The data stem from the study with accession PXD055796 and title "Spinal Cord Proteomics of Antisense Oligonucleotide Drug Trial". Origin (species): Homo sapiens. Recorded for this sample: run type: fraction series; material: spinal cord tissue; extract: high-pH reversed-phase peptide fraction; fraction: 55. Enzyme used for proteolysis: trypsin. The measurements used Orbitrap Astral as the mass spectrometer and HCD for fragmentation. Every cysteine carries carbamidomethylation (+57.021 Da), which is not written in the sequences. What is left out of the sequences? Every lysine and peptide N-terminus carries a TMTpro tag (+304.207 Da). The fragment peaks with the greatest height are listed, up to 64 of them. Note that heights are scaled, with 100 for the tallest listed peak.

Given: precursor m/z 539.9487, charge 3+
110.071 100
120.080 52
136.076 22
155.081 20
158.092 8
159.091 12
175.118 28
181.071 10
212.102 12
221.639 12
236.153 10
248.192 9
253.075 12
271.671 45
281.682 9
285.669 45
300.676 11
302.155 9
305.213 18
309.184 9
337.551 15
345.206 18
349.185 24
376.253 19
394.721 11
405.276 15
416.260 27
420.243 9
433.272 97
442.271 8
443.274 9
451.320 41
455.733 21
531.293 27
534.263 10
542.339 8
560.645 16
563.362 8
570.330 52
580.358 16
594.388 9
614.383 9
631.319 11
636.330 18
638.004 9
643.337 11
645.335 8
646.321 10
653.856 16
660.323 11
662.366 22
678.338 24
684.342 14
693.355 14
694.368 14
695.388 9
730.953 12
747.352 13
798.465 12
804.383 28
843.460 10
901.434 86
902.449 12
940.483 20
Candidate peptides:
#1 QHFPGTDDQLR (99%)
Chemical formula: C64[13C]7H109N19[15N]2O22
Calculated mass: 1616.8232 Da
Mass error: +0.7 ppm
Share of listed intensity explained: 45%
Backbone bonds with an ion: 6 of 10
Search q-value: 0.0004
Protein: Choline O-acetyltransferase (CHAT, P28329)
Location: 223-233
Interpreted peaks:
H immonium: 110.071
F immonium: 120.080
int(PG): 155.081
y1-NH3: 158.092
y1: 175.118
b2²⁺: 285.669
tag ion: 305.213
a1: 405.276
y3: 416.260
b1: 433.272
a2: 542.339
b2: 570.330
y7: 804.383
y8: 901.434